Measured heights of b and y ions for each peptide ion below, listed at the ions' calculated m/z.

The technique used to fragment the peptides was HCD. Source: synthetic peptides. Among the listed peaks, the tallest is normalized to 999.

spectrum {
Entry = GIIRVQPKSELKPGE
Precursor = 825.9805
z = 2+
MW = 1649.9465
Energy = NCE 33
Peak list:
148.060|70 [y1+]
171.113|30 [b2+]
205.082|30 [y2+]
302.135|999 [y3+]
430.230|170 [y4+]
440.298|30 [b4+]
490.306|50 [b9++]
539.366|50 [b5+]
554.827|150 [b10++]
611.369|160 [b11++]
667.425|529 [b6+]
675.417|909 [b12++]
723.943|140 [b13++]
752.454|60 [b14++]
892.573|140 [b8+]
979.605|40 [b9+]
984.536|50 [y9+]
1108.647|280 [b10+]
1221.731|220 [b11+]
1349.826|739 [b12+]
}

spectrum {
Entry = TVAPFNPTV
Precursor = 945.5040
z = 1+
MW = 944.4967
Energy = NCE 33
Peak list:
201.123|390 [b2+]
219.134|260 [y2+]
272.160|200 [b3+]
316.187|999 [y3+]
369.213|90 [b4+]
516.282|80 [b5+]
577.298|20 [y5+]
630.325|70 [b6+]
674.351|470 [y6+]
727.377|50 [b7+]
745.388|210 [y7+]
}

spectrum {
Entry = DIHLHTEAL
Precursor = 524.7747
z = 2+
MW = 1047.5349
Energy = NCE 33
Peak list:
132.102|999 [y1+]
203.139|400 [y2+]
229.118|90 [b2+]
240.134|70 [b4++]
308.664|130 [b5++]
359.188|420 [b6++]
366.177|629 [b3+]
410.719|240 [y7++]
423.709|949 [b7++]
459.227|619 [b8++]
479.261|390 [b4+]
570.288|140 [y5+]
616.320|300 [b5+]
683.372|90 [y6+]
717.368|210 [b6+]
820.431|200 [y7+]
846.410|280 [b7+]
917.448|300 [b8+]
}

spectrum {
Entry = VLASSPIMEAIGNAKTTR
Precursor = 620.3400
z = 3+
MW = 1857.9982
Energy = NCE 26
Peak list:
175.119|10 [y1+]
213.160|290 [b2+]
284.197|50 [b3+]
371.229|20 [b4+]
377.214|20 [y3+]
596.311|30 [y11++]
652.853|20 [y12++]
690.389|10 [y6+]
701.380|370 [y13++]
744.896|180 [y14++]
747.411|90 [y7+]
788.412|320 [y15++]
823.930|999 [y16++]
860.495|40 [y8+]
880.472|110 [y17++]
931.532|50 [y9+]
1060.575|30 [y10+]
1191.615|30 [y11+]
}